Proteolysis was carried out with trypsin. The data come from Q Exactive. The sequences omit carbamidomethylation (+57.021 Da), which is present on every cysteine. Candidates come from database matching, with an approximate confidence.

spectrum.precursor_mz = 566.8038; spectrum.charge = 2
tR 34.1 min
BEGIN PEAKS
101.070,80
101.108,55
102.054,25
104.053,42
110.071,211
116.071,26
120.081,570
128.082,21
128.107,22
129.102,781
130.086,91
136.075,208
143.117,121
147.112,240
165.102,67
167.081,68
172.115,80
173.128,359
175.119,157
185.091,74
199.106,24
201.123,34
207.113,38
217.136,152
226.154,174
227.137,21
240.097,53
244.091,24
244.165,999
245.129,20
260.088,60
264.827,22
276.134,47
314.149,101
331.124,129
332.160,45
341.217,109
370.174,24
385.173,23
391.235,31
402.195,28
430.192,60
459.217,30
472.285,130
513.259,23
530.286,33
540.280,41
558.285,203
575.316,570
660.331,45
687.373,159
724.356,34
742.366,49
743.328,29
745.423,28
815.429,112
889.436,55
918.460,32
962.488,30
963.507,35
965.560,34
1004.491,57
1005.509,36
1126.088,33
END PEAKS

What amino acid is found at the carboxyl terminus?
That is lysine (K).

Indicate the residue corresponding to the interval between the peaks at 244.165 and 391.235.
Spacing 147.070 -> phenylalanine (F), residue mass 147.068.

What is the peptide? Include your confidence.
- KSGDAVPSFPK, probability 99%

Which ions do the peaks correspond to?
101.108 = a1, 120.081 = immonium F, 129.102 = y1-H2O, 130.086 = y1-NH3, 147.112 = y1, 167.081 = internal-PS-H2O, 185.091 = internal-PS, 199.106 = b2-NH3, 226.154 = y2-H2O, 227.137 = y2-NH3, 244.091 = internal-GDA, 244.165 = y2, 245.129 = internal-FP, 260.088 = internal-SGD, 314.149 = internal-PSF-H2O, 331.124 = internal-SGDA, 332.160 = internal-PSF, 370.174 = b4-H2O, 391.235 = y3, 459.217 = b5, 540.280 = b6-H2O, 558.285 = b6, 575.316 = y5, 724.356 = b8-H2O, 742.366 = b8, 745.423 = y7, 889.436 = b9, 1004.491 = y10

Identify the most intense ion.
Assignment for m/z 244.165: y2, i.e. the last 2 residues (PK), charge 1+.

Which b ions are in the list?
b5, b6, b8 and b9.